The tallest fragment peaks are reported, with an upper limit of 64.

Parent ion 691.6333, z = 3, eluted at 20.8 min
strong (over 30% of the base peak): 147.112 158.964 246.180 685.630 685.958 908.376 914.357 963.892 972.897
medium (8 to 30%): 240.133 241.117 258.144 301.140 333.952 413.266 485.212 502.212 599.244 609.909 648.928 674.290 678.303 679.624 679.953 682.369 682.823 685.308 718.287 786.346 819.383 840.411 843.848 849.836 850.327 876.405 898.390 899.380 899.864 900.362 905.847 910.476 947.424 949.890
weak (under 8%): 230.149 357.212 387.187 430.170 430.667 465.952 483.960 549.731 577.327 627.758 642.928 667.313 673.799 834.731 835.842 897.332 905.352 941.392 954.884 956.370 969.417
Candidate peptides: none found
Observed mass: 2071.878 Da

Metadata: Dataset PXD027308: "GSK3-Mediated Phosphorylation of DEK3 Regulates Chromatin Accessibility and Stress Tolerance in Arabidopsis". The origin of the sample is Arabidopsis thaliana. 10-day-old seedlings formaldehyde cross-linked; nuclei isolated, chromatin sonicated; anti-GFP immunoprecipitation; glycine elution, trypsin digestion; nanoLC (UltiMate 3000, 2 h gradient) on Q Exactive. The sample: material: seedling nuclei; time: 10 days old; genotype: DEK3 T313D-GFP (phospho-mimic); treatment: GFP immunoprecipitation; extract: anti-GFP pull-down of cross-linked nuclear extract. Proteolysis was carried out with trypsin. Acquisition details: instrument Q Exactive, fragmentation HCD.